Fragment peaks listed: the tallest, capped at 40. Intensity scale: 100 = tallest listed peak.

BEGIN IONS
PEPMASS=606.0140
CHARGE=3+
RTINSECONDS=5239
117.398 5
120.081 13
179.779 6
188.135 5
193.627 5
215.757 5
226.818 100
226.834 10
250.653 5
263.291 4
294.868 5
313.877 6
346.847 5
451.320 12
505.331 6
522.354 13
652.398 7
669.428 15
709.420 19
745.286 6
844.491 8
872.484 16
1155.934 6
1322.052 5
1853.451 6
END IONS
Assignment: (tmtpro)-TVFGYFQFAK(tmtpro) (confidence 99%)
Modified residues: a TMTpro tag on the N-terminus and a TMTpro tag on K10; Molecular formula: C77[13C]14H132N14[15N]4O20; Backbone bonds with an ion: 7 of 9; Source protein: Uncharacterized protein (Bd2005, Q6MLK3); Position in protein: 261-270; Species: Bdellovibrio bacteriovorus; Order not fixed by the main ion series: T1-V2, F6-Q7
Marked peaks: 120.081 (immonium F), 451.320 (y(1)), 505.331 (b(2)), 522.354 (y(2)), 652.398 (b(3)), 669.428 (y(3)), 709.420 (b(4)), 844.491 (a(5)), 872.484 (b(5))

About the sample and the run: The biological material was derived from Bdellovibrio bacteriovorus HD100. Sample details: strain: HD100 and K-12 MG1655; material: cell pellet; genotype: wild type; medium: Ca/HEPES buffer. Proteolysis was carried out with trypsin. Recorded on Orbitrap Fusion Lumos.